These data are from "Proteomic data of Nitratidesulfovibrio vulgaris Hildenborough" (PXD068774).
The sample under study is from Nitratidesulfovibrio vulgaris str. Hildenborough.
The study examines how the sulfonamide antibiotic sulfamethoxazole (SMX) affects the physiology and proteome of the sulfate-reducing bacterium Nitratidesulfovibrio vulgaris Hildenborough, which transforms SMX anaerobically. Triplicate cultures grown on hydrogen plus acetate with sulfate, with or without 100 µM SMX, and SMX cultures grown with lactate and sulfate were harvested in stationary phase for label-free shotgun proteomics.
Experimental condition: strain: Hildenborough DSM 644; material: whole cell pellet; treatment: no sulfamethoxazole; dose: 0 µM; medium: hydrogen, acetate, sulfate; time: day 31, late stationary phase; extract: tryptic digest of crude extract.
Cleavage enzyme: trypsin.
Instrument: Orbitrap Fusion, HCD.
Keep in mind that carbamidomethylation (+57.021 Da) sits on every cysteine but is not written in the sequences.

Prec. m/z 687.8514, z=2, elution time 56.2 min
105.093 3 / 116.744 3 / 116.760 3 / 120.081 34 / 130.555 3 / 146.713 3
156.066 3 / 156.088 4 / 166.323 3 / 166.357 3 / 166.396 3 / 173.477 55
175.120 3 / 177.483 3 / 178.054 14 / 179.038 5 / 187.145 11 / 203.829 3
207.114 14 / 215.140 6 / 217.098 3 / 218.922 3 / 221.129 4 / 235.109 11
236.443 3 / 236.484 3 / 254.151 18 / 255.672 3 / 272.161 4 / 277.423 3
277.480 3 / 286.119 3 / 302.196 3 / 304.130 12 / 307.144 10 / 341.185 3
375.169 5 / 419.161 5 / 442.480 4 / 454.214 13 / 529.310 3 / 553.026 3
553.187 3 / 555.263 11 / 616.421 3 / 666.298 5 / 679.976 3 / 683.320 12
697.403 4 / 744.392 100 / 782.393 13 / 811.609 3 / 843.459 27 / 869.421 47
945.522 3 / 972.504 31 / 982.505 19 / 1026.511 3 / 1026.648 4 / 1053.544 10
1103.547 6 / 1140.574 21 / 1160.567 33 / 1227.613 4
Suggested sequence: LTGMEVPTELER (prob. 99%)
Modified residues: none
Chemical formula: C58H99N15O21S
Calculated mass: 1373.6861 Da
Share of listed intensity explained: 37%
Bonds covered: 6 of 11
Protein: Type I secretion outer membrane protein, TolC family (DVU_1013, Q72DB6)
Order taken from the database: L1-T2, P7-E11
Assigned peaks:
ion	m/z
y6	744.392
y10	1160.567
y8	972.504
y7	843.459
b3-H2O	254.151
a2	187.145
b2	215.140
y9	1103.547
int TGME	419.161
b3	272.161
y1	175.120
Looks chimeric with: FSSALSVQTFCK (2+), giving b2 235.109, y2 307.144, y3 454.214, y4 555.263, y5 683.320, y6 782.393, y7 869.421, y8 982.505, y9 1053.544, y10 1140.574, y11 1227.613